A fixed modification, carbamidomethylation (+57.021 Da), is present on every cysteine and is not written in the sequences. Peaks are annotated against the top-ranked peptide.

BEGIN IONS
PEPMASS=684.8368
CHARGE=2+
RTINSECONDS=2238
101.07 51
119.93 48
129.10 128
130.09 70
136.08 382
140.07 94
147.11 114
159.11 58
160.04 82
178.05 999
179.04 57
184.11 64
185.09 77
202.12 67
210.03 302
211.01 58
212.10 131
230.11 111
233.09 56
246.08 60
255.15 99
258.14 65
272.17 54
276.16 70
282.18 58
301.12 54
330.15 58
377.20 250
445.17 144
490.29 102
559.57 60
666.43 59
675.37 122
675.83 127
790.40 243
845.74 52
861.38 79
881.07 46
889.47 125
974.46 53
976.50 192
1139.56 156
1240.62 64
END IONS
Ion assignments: [(101.07, "a1"), (129.10, "y1-H2O"), (130.09, "y1-NH3"), (136.08, "Y immonium"), (147.11, "y1"), (202.12, "a2"), (212.10, "b2-H2O"), (230.11, "b2"), (258.14, "y2-H2O"), (276.16, "y2"), (301.12, "internal DNA"), (377.20, "y3"), (490.29, "y4"), (675.37, "y6"), (675.83, "p-H2O 2+"), (790.40, "y7"), (861.38, "b8-H2O"), (889.47, "y8"), (974.46, "b9-H2O"), (976.50, "y9"), (1139.56, "y10"), (1240.62, "y11")]
Possible sequences:
1. QTYSVDNAITEK (99%)
Mods: none | Chemical formula: C58H93N15O23 | Bond coverage: 10 of 11

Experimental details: Peptides were produced with trypsin as the protease. Fragmentation: HCD; instrument: Q Exactive.